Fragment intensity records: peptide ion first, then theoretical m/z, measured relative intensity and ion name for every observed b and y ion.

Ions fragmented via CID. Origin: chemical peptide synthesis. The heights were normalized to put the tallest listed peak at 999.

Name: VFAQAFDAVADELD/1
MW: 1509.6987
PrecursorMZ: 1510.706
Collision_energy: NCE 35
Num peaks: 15
517.277 30 b(5)+
661.304 10 y(6)+
664.345 30 b(6)+
732.341 40 y(7)+
779.372 80 b(7)+
847.368 70 y(8)+
850.409 320 b(8)+
949.478 739 b(9)+
994.436 60 y(9)+
1020.515 320 b(10)+
1065.474 60 y(10)+
1135.542 270 b(11)+
1193.532 100 y(11)+
1264.584 769 b(12)+
1377.668 999 b(13)+

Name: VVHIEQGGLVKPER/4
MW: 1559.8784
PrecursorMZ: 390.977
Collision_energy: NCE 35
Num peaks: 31
175.119 30 y(1)+
199.144 30 b(2)+
201.111 30 y(3)++
247.825 20 y(6)+++
265.158 20 y(4)++
266.833 30 y(7)+++
285.840 40 y(8)+++
289.668 100 b(5)++
314.692 130 y(5)++
328.526 60 y(9)+++
336.203 100 b(3)+
353.698 200 b(6)++
371.235 120 y(6)++
382.208 210 b(7)++
399.745 210 y(7)++
401.214 210 y(3)+
409.235 40 y(11)+++
410.719 10 b(8)++
428.256 999 y(8)++
449.287 230 b(4)+
454.921 310 y(12)+++
467.261 30 b(9)++
487.944 689 y(13)+++
492.285 160 y(9)++
529.309 30 y(4)+
556.807 60 y(10)++
578.330 120 b(5)+
613.349 70 y(11)++
706.388 20 b(6)+
820.431 10 b(8)+
933.515 20 b(9)+

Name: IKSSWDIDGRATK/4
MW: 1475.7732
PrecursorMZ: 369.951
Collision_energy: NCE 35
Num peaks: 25
147.113 20 y(1)+
159.104 20 y(4)+++
242.186 40 b(2)+
254.149 40 y(7)+++
266.664 569 y(5)++
292.491 70 y(8)+++
301.668 190 b(5)++
324.177 300 y(6)++
354.517 20 y(9)+++
359.182 170 b(6)++
380.719 420 y(7)++
383.528 10 y(10)+++
412.539 70 y(11)+++
415.724 10 b(7)++
416.250 30 b(4)+
438.233 999 y(8)++
444.230 20 b(12)+++
455.237 609 y(12)+++
473.237 140 b(8)++
531.272 70 y(9)++
532.320 30 y(5)+
602.330 20 b(5)+
618.304 10 y(11)++
647.347 20 y(6)+
717.357 50 b(6)+

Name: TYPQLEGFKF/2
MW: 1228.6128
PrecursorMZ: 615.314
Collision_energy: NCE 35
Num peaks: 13
265.118 120 b(2)+
294.181 60 y(2)+
483.258 999 y(8)++
498.271 30 y(4)+
532.774 30 b(9)++
564.790 10 y(9)++
603.314 20 b(5)+
627.314 20 y(5)+
732.356 70 b(6)+
740.398 20 y(6)+
936.446 80 b(8)+
965.509 440 y(8)+
1064.541 30 b(9)+

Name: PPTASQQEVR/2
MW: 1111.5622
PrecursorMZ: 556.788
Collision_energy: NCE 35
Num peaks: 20
175.119 50 y(1)+
195.113 20 b(2)+
274.187 390 y(2)+
296.160 30 b(3)+
367.198 40 b(4)+
373.693 10 y(6)++
403.230 30 y(3)+
454.230 30 b(5)+
459.736 20 y(8)++
508.262 999 y(9)++
531.289 50 y(4)+
582.288 20 b(6)+
659.347 60 y(5)+
710.347 20 b(7)+
746.379 190 y(6)+
817.416 180 y(7)+
839.389 380 b(8)+
918.464 190 y(8)+
938.458 60 b(9)+
1015.517 170 y(9)+

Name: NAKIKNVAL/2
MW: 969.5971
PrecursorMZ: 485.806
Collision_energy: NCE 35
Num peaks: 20
186.087 290 b(2)+
203.139 190 y(2)+
214.137 100 b(4)++
302.207 20 y(3)+
314.182 180 b(3)+
335.206 40 b(6)++
384.740 270 b(7)++
393.266 609 y(7)++
416.250 30 y(4)+
420.259 999 b(8)++
427.266 420 b(4)+
428.784 270 y(8)++
544.345 370 y(5)+
555.361 110 b(5)+
657.429 719 y(6)+
669.404 70 b(6)+
768.473 300 b(7)+
785.524 270 y(7)+
839.510 70 b(8)+
856.561 10 y(8)+

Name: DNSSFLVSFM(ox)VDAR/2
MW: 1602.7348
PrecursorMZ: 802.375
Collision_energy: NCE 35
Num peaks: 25
246.156 40 y(2)+
317.109 10 b(3)+
361.183 50 y(3)+
404.141 20 b(4)+
460.251 70 y(4)+
551.210 30 b(5)+
600.808 20 y(10)++
607.287 120 y(5)+
644.324 30 y(11)++
664.294 120 b(6)+
687.840 90 y(12)++
744.861 290 y(13)++
754.355 240 y(6)+
763.362 260 b(7)+
841.387 999 y(7)+
850.394 80 b(8)+
940.456 380 y(8)+
997.463 30 b(9)+
1053.540 240 y(9)+
1144.498 40 b(10)+
1200.608 80 y(10)+
1243.566 60 b(11)+
1287.640 30 y(11)+
1358.593 40 b(12)+
1429.630 30 b(13)+

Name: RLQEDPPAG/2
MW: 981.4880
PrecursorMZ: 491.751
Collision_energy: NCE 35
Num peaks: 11
244.129 50 y(3)+
341.182 460 y(4)+
370.190 110 b(6)++
398.251 30 b(3)+
418.717 350 b(7)++
454.235 999 b(8)++
456.209 50 y(5)+
527.294 50 b(4)+
585.251 20 y(6)+
642.321 519 b(5)+
739.373 120 b(6)+

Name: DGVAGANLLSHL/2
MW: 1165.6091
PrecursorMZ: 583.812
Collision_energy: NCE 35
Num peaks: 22
173.056 10 b(2)+
269.161 70 y(2)+
272.124 320 b(3)+
343.161 160 b(4)+
356.193 220 y(3)+
384.224 10 y(7)++
400.183 70 b(5)+
412.735 20 y(8)++
448.253 100 y(9)++
469.277 270 y(4)+
471.220 160 b(6)+
497.788 130 y(10)++
518.265 979 b(11)++
526.298 100 y(11)++
696.404 220 y(6)+
698.347 130 b(8)+
767.441 150 y(7)+
811.431 150 b(9)+
824.462 689 y(8)+
895.500 999 y(9)+
898.463 60 b(10)+
1035.522 80 b(11)+

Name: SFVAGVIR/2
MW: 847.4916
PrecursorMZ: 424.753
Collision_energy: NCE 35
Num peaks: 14
175.119 20 y(1)+
235.108 579 b(2)+
288.203 70 y(2)+
307.703 100 y(6)++
334.176 430 b(3)+
381.237 10 y(7)++
387.271 70 y(3)+
405.213 320 b(4)+
444.293 569 y(4)+
462.235 30 b(5)+
515.330 759 y(5)+
561.303 40 b(6)+
614.398 999 y(6)+
674.387 30 b(7)+